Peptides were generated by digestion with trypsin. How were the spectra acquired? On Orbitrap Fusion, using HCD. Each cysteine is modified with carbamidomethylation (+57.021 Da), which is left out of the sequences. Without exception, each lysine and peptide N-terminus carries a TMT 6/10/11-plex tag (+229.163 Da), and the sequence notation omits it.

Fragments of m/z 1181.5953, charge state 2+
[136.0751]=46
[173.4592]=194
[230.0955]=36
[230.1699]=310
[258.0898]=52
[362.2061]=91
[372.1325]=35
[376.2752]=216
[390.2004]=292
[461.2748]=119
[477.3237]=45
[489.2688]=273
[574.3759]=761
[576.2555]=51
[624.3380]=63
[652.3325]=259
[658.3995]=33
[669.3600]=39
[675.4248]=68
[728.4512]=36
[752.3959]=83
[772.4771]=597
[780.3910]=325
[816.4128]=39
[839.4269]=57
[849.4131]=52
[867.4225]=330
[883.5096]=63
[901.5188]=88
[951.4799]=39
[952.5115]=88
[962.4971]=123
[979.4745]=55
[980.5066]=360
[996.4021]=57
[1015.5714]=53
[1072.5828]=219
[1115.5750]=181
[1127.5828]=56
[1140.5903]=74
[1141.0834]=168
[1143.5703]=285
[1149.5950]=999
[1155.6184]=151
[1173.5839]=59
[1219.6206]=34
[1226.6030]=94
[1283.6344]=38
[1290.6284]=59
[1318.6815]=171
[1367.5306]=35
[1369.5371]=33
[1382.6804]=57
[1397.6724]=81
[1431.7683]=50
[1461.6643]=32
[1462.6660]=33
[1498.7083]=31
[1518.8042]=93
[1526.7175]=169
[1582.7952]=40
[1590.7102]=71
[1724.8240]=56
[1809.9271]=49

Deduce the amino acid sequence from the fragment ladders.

From precursor m/z 1181.5953 and charge 2+, the neutral mass comes to 2361.176 Da.

y ladder (C-terminus first), start = water + proton (19.018):
y1 376.2752: +357.2574 = K(+229.16)
y2 477.3237: +101.0485 = T
y3 574.3759: +97.0522 = P
y4 675.4248: +101.0489 = T
y5 772.4771: +97.0523 = P
y6 901.5188: +129.0417 = E
y8 1072.5828: +171.0640 = possibly G + N
y9 1219.6206: +147.0378 = M(+15.99)
y10 1382.6804: +163.0598 = Y
y12 1582.7952: +200.1148 = possibly L/I + S, or T + V
Gap between the last y ion and the whole peptide (MH+): 779.39 = a gap (residues unknown)

b series from the N-terminal end, starting value H+ (1.007):
b1 390.2004: +389.1931 = C(+57.02) with the terminal +229.16
b2 489.2688: +99.0684 = V
b3 652.3325: +163.0637 = Y
b4 780.3910: +128.0585 = Q
b5 867.4225: +87.0315 = S
b6 980.5066: +113.0841 = L/I
b7 1143.5703: +163.0637 = Y
b? 1461.6643: +318.0940 = a gap (residues unknown)
b? 1590.7102: +129.0459 = E

What the steps support is CVYQSLYM(ox)<gap 171.0640>EPTPTK; they leave the rest open. Each L may be isoleucine.

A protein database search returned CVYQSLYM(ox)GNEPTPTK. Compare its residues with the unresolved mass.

171.0640 Da is GN, whose residues add up to 171.064.
Whole peptide: calculated 2361.175 Da, measured 2361.176.

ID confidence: 99%
Matched peaks: 136.0751 = imm. Y; 230.1699 = intact tag; 362.2061 = a1; 376.2752 = y1; 390.2004 = b1; 461.2748 = a2; 477.3237 = y2; 489.2688 = b2; 574.3759 = y3; 624.3380 = a3; 652.3325 = b3; 658.3995 = y4-NH3; 675.4248 = y4; 752.3959 = a4; 772.4771 = y5; 780.3910 = b4; 839.4269 = a5; 849.4131 = b5-H2O; 867.4225 = b5; 883.5096 = y6-H2O; 901.5188 = y6; 952.5115 = a6; 962.4971 = b6-H2O; 980.5066 = b6; 1072.5828 = y8; 1115.5750 = a7; 1143.5703 = b7; 1149.5950 = parent-CH4SO 2+; 1155.6184 = y9-CH4SO; 1219.6206 = y9; 1226.6030 = b8-CH4SO; 1283.6344 = b9-CH4SO; 1318.6815 = y10-CH4SO; 1382.6804 = y10; 1397.6724 = b10-CH4SO; 1431.7683 = y11-CH4SO; 1461.6643 = b10; 1462.6660 = b10 13C; 1518.8042 = y12-CH4SO; 1526.7175 = b11-CH4SO; 1582.7952 = y12; 1590.7102 = b11; 1724.8240 = b13-CH4SO; 1809.9271 = y14-CH4SO